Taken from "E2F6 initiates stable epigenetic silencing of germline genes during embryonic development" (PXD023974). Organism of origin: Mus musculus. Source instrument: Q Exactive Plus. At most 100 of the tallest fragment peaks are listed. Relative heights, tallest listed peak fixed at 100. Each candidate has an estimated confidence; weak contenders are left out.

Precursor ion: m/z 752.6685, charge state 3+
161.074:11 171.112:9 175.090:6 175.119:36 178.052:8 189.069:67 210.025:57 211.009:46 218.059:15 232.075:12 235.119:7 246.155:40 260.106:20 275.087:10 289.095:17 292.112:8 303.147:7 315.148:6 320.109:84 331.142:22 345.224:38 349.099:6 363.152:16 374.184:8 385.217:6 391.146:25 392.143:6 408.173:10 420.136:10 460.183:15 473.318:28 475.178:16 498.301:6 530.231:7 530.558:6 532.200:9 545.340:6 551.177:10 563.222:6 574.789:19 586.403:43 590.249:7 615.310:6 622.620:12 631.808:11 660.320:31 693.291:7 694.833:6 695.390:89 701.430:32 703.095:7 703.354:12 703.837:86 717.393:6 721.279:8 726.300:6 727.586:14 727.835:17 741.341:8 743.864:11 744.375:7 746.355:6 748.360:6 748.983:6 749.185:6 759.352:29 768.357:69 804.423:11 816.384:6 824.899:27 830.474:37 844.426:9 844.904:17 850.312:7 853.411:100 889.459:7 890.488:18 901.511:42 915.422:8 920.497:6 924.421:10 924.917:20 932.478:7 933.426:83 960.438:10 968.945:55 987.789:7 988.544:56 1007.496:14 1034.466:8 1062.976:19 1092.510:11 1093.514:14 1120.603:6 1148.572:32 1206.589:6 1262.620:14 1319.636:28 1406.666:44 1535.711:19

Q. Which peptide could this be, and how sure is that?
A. MGMAC[+57.0215]GLESGNC[+57.0215]SAEDLKVAR (0.99)

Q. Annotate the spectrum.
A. a2 (161.07), int. GL (171.11), y1 (175.12), b2 (189.07), int. C[+57.0215]G (218.06), int. AC[+57.0215] (232.08), y2 (246.16), int. GMA (260.11), int. AC[+57.0215]G (289.10), a3 (292.11), b3 (320.11), int. C[+57.0215]GL (331.14), y3 (345.22), a4 (363.15), b4 (391.15), b4 13C (392.14), int. GMAC[+57.0215] (420.14), int. C[+57.0215]GLE (460.18), y4 (473.32), b5 (551.18), y10(2+) (574.79), y5 (586.40), y11(2+) (631.81), y12(2+) (660.32), a7 (693.29), y13-H2O(2+) (694.83), y6 (701.43), y13(2+) (703.84), b7 (721.28), y14-H2O(2+) (759.35), y14(2+) (768.36), y15-NH3(2+) (816.38), y15(2+) (824.90), y7 (830.47), y16-NH3(2+) (844.90), y16(2+) (853.41), y8 (901.51), y17-H2O(2+) (924.42), y17-NH3(2+) (924.92), y17(2+) (933.43), y18-NH3(2+) (960.44), y18(2+) (968.95), y9 (988.54), y19(2+) (1034.47), y20(2+) (1062.98), y10 (1148.57), y11 (1262.62), y12 (1319.64), y13 (1406.67), y14 (1535.71)

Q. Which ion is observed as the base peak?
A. Ion: y16(2+). m/z: 853.411. Corresponds to the last 16 residues (GLESGNCSAEDLKVAR), charge 2+.

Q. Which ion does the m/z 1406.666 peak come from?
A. The peak at m/z 1406.666 is assigned to y13, which represents the last 13 residues (SGNCSAEDLKVAR), charge 1+.

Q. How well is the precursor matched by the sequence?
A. The expected m/z is 752.6674, making the error +1.5 ppm.